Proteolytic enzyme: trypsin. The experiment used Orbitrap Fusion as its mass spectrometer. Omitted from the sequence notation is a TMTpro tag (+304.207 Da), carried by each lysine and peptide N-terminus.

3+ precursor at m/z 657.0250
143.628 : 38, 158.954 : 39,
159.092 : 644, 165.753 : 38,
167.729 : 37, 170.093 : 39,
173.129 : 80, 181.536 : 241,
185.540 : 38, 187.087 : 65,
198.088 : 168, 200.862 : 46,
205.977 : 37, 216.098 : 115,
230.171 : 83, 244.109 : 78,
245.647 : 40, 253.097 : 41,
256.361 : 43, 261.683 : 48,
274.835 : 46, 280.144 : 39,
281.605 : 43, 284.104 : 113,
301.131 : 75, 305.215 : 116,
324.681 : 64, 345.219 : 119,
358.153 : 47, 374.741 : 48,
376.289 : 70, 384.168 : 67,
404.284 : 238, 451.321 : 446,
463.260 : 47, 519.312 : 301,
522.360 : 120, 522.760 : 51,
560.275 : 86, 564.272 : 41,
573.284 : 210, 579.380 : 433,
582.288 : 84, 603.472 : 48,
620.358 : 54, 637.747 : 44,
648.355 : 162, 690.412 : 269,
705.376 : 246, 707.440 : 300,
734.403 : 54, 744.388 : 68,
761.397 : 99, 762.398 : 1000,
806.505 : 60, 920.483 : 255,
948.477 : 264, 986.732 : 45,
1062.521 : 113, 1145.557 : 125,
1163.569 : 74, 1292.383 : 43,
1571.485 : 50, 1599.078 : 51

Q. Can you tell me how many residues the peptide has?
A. Its length is 13 residues.

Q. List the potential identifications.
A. VDEGGWNTVQGAK, probability 99%

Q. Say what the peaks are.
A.
451.32	y1
522.36	y2
261.68	y2++
579.38	y3
707.44	y4
806.51	y5
404.28	b1
519.31	b2
648.36	b3
705.38	b4
762.40	b5
948.48	b6
1062.52	b7
1163.57	b8
690.41	y4-NH3
744.39	b5-H2O
1145.56	b8-H2O
376.29	a1
620.36	a3
734.40	a5
920.48	a6
198.09	internal-NT-H2O
216.10	internal-NT
244.11	internal-GW
301.13	internal-WN
358.15	internal-GWN
159.09	immonium W
305.22	tag ion

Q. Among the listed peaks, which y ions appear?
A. y1, y2, y3, y4 and y5.